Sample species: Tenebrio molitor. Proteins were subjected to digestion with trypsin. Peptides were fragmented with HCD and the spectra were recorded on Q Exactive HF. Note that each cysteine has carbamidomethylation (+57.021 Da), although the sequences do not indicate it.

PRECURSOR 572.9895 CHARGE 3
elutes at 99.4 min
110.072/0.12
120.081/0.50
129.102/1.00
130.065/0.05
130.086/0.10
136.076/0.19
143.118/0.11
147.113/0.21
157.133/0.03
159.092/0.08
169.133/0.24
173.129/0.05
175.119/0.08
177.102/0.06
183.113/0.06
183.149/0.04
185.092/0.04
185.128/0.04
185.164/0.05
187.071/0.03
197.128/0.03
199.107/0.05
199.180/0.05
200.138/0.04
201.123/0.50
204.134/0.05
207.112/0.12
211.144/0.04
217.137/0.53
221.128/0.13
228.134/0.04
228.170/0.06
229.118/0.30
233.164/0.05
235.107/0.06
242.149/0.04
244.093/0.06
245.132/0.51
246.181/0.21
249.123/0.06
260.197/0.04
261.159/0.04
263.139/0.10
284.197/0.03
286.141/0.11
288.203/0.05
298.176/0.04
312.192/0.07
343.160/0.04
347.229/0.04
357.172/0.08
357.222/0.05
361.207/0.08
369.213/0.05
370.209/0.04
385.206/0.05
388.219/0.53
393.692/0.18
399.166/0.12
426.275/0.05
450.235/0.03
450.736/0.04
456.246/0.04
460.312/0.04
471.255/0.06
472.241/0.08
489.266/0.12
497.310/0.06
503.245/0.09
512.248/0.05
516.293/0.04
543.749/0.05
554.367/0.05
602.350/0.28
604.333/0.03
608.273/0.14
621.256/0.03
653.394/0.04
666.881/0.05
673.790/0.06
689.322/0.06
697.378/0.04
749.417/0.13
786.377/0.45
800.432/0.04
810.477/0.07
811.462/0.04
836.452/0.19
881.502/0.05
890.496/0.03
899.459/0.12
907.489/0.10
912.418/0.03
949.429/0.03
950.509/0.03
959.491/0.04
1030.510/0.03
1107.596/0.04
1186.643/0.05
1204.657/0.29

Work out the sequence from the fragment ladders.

From precursor m/z 572.9895 and charge 3+, the neutral mass comes to 1715.947 Da.

y fragments, read from the C-terminus, starting with one water and one proton (19.018):
y1 147.113: +128.095 = K
y2 246.181: +99.068 = V
y3 361.207: +115.026 = D
y4 489.266: +128.059 = Q
y5 602.350: +113.084 = L/I
y6 749.417: +147.067 = F
y7 836.452: +87.035 = S
y8 907.489: +71.037 = A
y10 1107.596: +200.107 = a mass that would fit L/I + S, or T + V
y11 1204.657: +97.061 = P
From the end of the y ladder to the whole peptide (MH+): 512.30 = a gap of unknown composition

b series, read from the N-terminus, starting from a proton (1.007):
b2 229.118: +228.111 = a mass that would fit D + L/I, or E + V, or M + P
b3 286.141: +57.023 = G
b4 385.206: +99.065 = V
b? 697.378: +312.172 = a gap of unknown composition
b? 810.477: +113.099 = L/I
b? 881.502: +71.025 = A

Joining the ladders at b 385.206 and y 1204.657: 128.10 = K
Joining the ladders at b 697.378 and y 1107.596: 87.01 = S

Together the steps give [gap 228.111]GVKPSLASFLQDVK, with each open stretch written as its mass. L = Leu or Ile.

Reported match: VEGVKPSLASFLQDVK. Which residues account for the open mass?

Gap 228.111 -> VE (228.111)
Whole peptide: calculated 1715.946 Da, measured 1715.947.

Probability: 0.99
Fragment ions: imm F (120.081); y1-18 (129.102); y1-17 (130.086); y1 (147.113); a2 (201.123); y2-18 (228.170); b2 (229.118); y2 (246.181); b3 (286.141); int PSL (298.176); int QDV (343.160); y3 (361.207); int PSLA (369.213); b4 (385.206); int LQDV (456.246); y4-18 (471.255); y4-17 (472.241); y4 (489.266); y5 (602.350); y12^2+ (666.881); b7 (697.378); y6 (749.417); y15-18^2+ (800.432); b8 (810.477); y7 (836.452); b9 (881.502); y8 (907.489); y10 (1107.596); y11-18 (1186.643); y11 (1204.657)